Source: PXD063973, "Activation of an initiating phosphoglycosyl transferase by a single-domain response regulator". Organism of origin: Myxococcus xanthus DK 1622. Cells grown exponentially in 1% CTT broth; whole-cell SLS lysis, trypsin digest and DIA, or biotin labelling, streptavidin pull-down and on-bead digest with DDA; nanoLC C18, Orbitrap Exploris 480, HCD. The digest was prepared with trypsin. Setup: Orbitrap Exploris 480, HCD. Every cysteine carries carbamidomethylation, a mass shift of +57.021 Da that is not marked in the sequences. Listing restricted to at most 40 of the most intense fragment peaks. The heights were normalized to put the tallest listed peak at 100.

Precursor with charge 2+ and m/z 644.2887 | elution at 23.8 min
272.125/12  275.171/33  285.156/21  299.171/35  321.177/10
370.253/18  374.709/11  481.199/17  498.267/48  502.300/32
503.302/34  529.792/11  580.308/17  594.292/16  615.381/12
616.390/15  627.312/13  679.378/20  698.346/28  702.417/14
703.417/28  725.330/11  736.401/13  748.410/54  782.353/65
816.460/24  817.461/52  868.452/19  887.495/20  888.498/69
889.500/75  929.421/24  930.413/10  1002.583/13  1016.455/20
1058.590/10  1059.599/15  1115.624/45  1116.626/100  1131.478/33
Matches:
#1 GVDSFGMLCSSK, probability 99%
Modifications: only the fixed ones | Monoisotopic mass: 1286.5635 Da | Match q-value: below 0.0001 | Protein's organism: Myxococcus xanthus | Stretches of unproven order: G1-V2, L8-C9, S10-K12
Assignments: b3 = 272.13 | y3 = 321.18 | y5 = 594.29 | y6 = 725.33 | y7 = 782.35 | y8 = 929.42 | y9 = 1016.46 | y10 = 1131.48
Probably co-isolated: AVGGLANSIGGIAGK, 2+, precursor 642.87. Ions: y3 = 275.17 | b4 = 285.16 | y6 = 502.30 | y7 = 615.38 | y8 = 702.42 | y9 = 816.46 | y10 = 887.50